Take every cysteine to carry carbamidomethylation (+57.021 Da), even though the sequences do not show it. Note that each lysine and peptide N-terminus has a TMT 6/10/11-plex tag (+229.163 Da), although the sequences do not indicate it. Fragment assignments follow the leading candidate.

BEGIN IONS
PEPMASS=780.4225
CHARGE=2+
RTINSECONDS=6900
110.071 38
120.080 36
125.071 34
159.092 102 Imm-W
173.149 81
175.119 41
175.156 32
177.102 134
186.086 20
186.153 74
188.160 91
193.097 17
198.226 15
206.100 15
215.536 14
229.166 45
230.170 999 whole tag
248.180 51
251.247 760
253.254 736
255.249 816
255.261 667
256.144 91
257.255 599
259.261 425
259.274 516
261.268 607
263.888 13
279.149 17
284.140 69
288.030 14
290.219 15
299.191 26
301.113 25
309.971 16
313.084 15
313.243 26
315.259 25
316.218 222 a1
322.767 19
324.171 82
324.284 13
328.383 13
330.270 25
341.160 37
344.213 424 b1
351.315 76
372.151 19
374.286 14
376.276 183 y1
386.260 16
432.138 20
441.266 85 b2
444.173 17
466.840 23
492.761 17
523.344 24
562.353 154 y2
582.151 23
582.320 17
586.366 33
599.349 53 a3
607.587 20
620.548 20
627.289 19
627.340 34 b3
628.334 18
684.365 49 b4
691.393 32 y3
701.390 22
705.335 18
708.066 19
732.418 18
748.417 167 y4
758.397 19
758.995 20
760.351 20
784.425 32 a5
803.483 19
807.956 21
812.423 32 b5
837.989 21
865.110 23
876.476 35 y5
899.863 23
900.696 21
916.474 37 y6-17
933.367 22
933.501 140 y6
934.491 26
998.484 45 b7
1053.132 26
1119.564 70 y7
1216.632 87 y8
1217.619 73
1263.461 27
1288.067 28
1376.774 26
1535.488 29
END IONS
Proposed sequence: NPWGQGEWK (prob. 0.99)
PTMs: only the fixed ones | Theoretical neutral mass: 1558.8298 Da | Matched intensity: 29% | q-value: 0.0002 | Protein match: Calpain-5 (MGAL_10B035565, A0A8B6C5I5) | Residues: 293-301 | Residues the ladder does not order: none

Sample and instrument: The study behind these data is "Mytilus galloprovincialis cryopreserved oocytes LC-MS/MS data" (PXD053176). This sample is of Mytilus galloprovincialis origin. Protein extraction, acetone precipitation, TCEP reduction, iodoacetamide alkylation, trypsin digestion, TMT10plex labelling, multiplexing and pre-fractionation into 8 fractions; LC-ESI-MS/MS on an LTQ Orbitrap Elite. Experimental condition: material: oocytes; multiplexed conditions: seawater control, DMSO 1.5 M, ethylene glycol 1.5 M, each cryoprotectant with flash freezing or monitored slow freezing; fraction: 6. The protease here was trypsin. The measurements were made on LTQ Orbitrap Elite.